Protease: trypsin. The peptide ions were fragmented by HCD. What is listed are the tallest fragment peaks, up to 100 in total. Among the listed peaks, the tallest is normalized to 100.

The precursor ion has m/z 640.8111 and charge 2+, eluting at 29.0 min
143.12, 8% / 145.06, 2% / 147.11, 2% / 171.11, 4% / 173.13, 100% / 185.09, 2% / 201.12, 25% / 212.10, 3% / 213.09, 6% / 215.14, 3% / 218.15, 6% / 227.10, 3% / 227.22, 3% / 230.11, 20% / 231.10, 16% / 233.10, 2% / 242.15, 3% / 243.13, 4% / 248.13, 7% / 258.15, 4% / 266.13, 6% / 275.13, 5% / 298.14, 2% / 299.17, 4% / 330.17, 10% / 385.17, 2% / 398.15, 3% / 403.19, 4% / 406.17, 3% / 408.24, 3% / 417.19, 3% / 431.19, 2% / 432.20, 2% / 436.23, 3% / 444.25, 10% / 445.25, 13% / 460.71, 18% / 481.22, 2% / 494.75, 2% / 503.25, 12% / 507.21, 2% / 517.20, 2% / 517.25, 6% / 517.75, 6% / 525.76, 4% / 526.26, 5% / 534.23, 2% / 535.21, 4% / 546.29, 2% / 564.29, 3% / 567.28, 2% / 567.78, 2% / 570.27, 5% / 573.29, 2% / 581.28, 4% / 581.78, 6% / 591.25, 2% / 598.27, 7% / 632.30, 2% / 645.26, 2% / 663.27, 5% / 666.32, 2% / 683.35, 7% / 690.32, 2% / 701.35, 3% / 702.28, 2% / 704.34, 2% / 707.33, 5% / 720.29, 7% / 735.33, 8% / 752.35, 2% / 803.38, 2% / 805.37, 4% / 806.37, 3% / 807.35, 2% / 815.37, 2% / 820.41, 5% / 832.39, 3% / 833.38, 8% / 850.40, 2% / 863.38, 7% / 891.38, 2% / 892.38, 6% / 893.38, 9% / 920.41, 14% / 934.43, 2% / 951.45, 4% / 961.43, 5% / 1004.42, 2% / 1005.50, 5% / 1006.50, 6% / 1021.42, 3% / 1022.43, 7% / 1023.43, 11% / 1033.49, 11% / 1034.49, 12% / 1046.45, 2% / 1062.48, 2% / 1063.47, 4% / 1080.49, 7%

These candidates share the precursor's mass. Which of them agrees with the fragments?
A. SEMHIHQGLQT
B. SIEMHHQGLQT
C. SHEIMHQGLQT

The answer is B, SIEMHHQGLQT. Totals of matched b and y ions: 12 for A, 17 for B and 12 for C.

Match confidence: 0.90
Annotated peaks: 248.13 is y_2, 546.29 is y_5, 683.35 is y_6, 820.41 is y_7, 951.45 is y_8, 1080.49 is y_9, 201.12 is b_2, 330.17 is b_3, 598.27 is b_5, 735.33 is b_6, 863.38 is b_7, 432.20 is b_7^2+, 920.41 is b_8, 460.71 is b_8^2+, 1033.49 is b_9, 517.25 is b_9^2+, 581.28 is b_10^2+, 230.11 is y_2-H2O, 231.10 is y_2-NH3, 666.32 is y_6-NH3, 803.38 is y_7-NH3, 934.43 is y_8-NH3, 1062.48 is y_9-H2O, 1063.47 is y_9-NH3, 173.13 is a_2, 570.27 is a_5, 707.33 is a_6, 1005.50 is a_9, 632.30 is precursor-NH3^2+, 143.12 is internal GL-CO, 171.11 is internal GL, 215.14 is internal IE-CO, 242.15 is internal LQ, 243.13 is internal IE, 266.13 is internal HQ, 275.13 is internal HH, 299.17 is internal QGL, 398.15 is internal EMH, 406.17 is internal MHH, 436.23 is internal HQGL, 534.23 is internal MHHQ, 535.21 is internal EMHH, 517.75 is b_9^2+ 13C, 581.78 is b_10^2+ 13C, 1006.50 is a_9 13C, 1034.49 is b_9 13C